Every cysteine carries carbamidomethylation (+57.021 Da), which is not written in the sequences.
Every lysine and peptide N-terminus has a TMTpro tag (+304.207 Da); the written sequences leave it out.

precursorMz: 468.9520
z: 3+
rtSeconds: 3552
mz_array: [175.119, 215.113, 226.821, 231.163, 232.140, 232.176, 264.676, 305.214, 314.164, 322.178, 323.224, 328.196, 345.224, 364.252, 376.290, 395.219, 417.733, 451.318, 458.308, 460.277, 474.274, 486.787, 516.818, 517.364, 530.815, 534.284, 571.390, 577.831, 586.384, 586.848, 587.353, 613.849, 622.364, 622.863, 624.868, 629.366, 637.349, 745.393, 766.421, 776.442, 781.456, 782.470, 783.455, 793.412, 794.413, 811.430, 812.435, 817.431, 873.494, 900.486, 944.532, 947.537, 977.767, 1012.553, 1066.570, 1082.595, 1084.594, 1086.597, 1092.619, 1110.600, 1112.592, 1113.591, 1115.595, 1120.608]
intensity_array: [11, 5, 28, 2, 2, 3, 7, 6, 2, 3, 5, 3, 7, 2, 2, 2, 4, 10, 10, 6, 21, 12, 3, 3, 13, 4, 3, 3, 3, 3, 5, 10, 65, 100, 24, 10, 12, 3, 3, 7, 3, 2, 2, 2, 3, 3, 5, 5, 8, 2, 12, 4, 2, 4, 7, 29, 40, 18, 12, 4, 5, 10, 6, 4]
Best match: RAGGMGLILGR - almost certain
Elemental formula: C54[13C]7H110N18[15N]2O15S
Calculated monoisotopic mass: 1403.8356 Da
Precursor mass error: -1.0 ppm
Explained intensity: 21%
Neutral mass: 1403.834 Da
Stretches of unproven order: G3-G6
Interpreted peaks:
175.119 y1
232.140 y2
345.224 y3
458.308 y4
571.390 y5
873.494 y9
944.532 y10
231.163 b1^2
417.733 b6^2
947.537 b7
474.274 b7^2
530.815 b8^2
587.353 b9^2
215.113 y2-17
328.196 y3-17
629.366 b4-17
817.431 b6-17
305.214 intact tag

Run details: The digesting enzyme was trypsin. Instrument used: Orbitrap Fusion Lumos.